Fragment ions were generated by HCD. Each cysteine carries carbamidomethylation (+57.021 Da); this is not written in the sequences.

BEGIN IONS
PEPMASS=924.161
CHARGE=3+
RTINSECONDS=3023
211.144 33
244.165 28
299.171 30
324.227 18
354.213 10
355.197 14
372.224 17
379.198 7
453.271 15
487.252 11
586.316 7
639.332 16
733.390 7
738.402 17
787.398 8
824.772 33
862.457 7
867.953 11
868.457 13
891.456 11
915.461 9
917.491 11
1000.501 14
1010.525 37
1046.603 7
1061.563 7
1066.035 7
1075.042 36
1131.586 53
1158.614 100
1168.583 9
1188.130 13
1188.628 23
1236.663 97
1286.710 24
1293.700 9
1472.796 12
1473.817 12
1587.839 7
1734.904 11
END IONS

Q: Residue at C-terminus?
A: Lysine, written K.

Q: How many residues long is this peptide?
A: 26 amino acid residues.

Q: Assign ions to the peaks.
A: y2 +PK = 244.165; y3 +Q = 372.224; y4 +D = 487.252; y5 +V = 586.316; y6 +F = 733.390; y8 +SA = 891.456; y10 +GL = 1061.563; y11 +P = 1158.614; y12 +K = 1286.710; y15 +DSV = 1587.839; y16 +F = 1734.904; y16(2+) = 867.953; y17(2+) +V = 917.491; y19(2+) +GE = 1010.525; y20(2+) +E = 1075.042; y21(2+) +L = 1131.586; y22(2+) +I = 1188.130; y23(2+) +P = 1236.663; y23(3+) = 824.772; b3 +GQL = 299.171; y3-H2O = 354.213; y3-NH3 = 355.197; y7-NH3 = 787.398; y20-H2O(2+) = 1066.035; b4-NH3 = 379.198; int LP = 211.144; int LPI = 324.227; int PILE = 453.271; int PILEGE = 639.332; y16(2+) iso1 = 868.457; y22(2+) iso1 = 1188.628

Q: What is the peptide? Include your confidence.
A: GQLPILEGEVFDSVKPGLSAFVDQPK
P(correct): 0.99
Could also be: n/a